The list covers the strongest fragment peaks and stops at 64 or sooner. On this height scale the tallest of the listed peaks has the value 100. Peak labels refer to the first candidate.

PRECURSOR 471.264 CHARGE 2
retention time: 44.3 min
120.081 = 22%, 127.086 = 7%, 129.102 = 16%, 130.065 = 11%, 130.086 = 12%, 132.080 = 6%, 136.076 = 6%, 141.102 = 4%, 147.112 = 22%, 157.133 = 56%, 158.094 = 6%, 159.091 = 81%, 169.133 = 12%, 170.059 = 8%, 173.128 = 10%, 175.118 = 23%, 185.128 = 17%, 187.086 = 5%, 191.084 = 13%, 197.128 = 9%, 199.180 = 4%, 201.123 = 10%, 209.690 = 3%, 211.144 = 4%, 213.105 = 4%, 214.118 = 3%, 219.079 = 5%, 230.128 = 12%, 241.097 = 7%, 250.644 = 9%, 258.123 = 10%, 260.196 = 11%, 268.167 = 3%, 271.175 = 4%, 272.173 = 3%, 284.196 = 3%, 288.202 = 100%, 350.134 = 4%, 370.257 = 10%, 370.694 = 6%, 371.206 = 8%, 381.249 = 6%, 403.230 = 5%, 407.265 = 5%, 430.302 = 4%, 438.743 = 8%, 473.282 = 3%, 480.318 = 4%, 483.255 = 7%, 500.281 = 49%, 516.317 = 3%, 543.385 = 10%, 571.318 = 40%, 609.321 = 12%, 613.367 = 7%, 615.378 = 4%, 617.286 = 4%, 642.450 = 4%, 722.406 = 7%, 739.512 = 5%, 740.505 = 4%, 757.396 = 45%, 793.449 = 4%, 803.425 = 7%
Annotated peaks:
y1+: 175.118
y2+: 288.202
y3+: 403.230
y4+: 500.281
y4++: 250.644
y5+: 571.318
y6+: 757.396
b2+: 185.128
b3+: 371.206
y1-NH3+: 158.094
y2-NH3+: 271.175
y4-NH3+: 483.255
a2+: 157.133
int WA-CO: 230.128
int WA: 258.123
Imm-W: 159.091
Candidate peptides:
1. ALWAPDLR - near certain, 99%
Molecular formula: C44H68N12O11 | Calculated mass: 940.5131 Da | Explained intensity: 58% | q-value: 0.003 | Protein: Growth arrest-specific protein 6 (GAS6, Q14393) | Location: 524-531 | Observed mass: 940.513 Da | Order not fixed by the main ion series: A1-L2

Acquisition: Organism: Homo sapiens. Conditions of this sample: material: dental calculus; extract: EDTA demineralization, FASP tryptic digest. Digestion protease: trypsin. The instrument in this experiment was Q Exactive HF.